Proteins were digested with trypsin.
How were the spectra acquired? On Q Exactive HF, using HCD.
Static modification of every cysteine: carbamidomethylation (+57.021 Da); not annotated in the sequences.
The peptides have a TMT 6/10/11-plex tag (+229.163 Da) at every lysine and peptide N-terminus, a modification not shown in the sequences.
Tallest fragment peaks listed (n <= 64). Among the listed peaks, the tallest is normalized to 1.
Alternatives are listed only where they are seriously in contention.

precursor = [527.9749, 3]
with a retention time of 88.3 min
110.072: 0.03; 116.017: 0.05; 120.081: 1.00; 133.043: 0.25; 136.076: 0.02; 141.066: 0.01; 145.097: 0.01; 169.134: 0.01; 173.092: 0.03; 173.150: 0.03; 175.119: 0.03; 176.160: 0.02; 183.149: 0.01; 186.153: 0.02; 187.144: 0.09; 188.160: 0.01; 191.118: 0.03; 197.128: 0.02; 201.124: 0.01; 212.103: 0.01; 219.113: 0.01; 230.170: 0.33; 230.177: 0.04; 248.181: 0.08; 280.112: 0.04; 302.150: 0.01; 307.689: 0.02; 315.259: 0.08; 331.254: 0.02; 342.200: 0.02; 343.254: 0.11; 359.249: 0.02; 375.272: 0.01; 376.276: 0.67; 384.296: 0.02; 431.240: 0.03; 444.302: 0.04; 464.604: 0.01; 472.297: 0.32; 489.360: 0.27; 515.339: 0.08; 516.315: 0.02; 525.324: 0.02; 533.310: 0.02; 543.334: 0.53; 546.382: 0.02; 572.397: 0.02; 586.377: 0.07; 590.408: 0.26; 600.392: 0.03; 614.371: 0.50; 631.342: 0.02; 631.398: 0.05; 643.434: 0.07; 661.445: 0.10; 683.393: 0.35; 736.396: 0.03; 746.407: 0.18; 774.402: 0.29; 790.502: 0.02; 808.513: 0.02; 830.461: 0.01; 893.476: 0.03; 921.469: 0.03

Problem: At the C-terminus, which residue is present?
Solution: It is lysine (K).

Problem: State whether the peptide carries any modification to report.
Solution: No.

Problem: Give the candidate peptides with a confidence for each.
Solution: IEAACFATIK [near certain, 99%]

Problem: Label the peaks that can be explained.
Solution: immonium F at 120.081 | y(1) at 376.276 | b(3) at 543.334 | b(4) at 614.371 | tag ion at 230.170 | b(2) at 472.297 | b(5) at 774.402 | y(2) at 489.360 | y(3) at 590.408 | immonium C(cam) at 133.043 | a(5) at 746.407 | b(1) at 343.254 | y(4) at 661.445 | a(1) at 315.259 | a(3) at 515.339 | a(4) at 586.377 | y(4)-H2O at 643.434 | a(2) at 444.302 | a(6) at 893.476 | internal FA-CO at 191.118 | b(6) at 921.469 | internal AT at 173.092 | y(1)-NH3 at 359.249 | y(5) at 808.513 | b(3)-H2O at 525.324 | y(3)-H2O at 572.397 | y(5)-H2O at 790.502 | internal FA at 219.113 | internal AT-CO at 145.097

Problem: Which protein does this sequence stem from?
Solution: Isocitrate dehydrogenase [NAD] subunit alpha, mitochondrial (IDH3A, P50213), residues 327 to 336.